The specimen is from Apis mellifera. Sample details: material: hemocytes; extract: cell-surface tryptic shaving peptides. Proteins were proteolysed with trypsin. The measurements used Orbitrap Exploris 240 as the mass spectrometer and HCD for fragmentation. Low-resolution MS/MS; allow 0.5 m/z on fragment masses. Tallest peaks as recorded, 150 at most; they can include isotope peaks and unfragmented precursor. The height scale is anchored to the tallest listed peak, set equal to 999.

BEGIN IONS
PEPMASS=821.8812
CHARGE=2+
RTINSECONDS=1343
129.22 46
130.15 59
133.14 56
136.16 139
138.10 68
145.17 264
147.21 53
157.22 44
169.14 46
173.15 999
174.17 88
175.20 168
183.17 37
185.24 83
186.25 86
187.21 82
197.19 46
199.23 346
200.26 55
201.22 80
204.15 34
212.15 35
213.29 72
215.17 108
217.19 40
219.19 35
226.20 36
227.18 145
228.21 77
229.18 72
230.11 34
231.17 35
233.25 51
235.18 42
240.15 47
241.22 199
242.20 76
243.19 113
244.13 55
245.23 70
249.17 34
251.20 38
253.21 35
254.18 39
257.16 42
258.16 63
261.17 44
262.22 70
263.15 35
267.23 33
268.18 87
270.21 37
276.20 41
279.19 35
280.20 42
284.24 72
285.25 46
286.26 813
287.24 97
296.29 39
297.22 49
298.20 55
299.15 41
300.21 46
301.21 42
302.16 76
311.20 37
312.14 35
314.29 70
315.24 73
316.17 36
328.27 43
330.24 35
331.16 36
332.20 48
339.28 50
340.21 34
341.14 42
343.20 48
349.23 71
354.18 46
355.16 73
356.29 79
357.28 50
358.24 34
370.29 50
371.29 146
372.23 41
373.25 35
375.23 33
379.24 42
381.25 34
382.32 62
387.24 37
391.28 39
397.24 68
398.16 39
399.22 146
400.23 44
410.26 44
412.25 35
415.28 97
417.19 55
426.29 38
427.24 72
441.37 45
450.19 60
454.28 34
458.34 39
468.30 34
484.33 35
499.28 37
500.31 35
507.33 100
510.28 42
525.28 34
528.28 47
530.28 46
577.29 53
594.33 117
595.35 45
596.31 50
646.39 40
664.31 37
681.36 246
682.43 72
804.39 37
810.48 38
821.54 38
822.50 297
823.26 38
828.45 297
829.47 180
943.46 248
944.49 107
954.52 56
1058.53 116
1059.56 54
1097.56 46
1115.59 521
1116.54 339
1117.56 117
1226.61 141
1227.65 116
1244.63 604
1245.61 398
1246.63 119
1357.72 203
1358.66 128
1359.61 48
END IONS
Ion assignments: 175.20: y1 | 262.22: y2 | 349.23: y3 | 507.33: y5 | 594.33: y6 | 681.36: y7 | 828.45: y8 | 943.46: y9 | 1058.53: y10 | 1115.59: y11 | 1244.63: y12 | 1357.72: y13 | 173.15: b2 | 286.26: b3 | 399.22: b4 | 528.28: b5 | 245.23: y2-NH3 | 332.20: y3-NH3 | 577.29: y6-NH3 | 664.31: y7-NH3 | 810.48: y8-H2O | 1097.56: y11-H2O | 1226.61: y12-H2O | 268.18: b3-H2O | 381.25: b4-H2O | 510.28: b5-H2O | 145.17: a2 | 258.16: a3 | 371.29: a4 | 400.23: b4 13C | 595.35: y6 13C | 829.47: y8 13C | 1059.56: y10 13C | 1116.54: y11 13C | 1227.65: y12-H2O 13C | 1245.61: y12 13C | 1358.66: y13 13C
Peptide matches:
1) TALIEGDDFSSGTSSR, probability 0.99
PTMs: none
Molecular formula: C67H107N19O29
Monoisotopic mass: 1641.7482 Da
Explained intensity: 51%
Cleavages seen: 13 of 15
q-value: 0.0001
Protein match: Glycerol-3-phosphate dehydrogenase (LOC551904, A0A7M7MM53)
Residues: 85-100
Precursor neutral mass: 1641.748 Da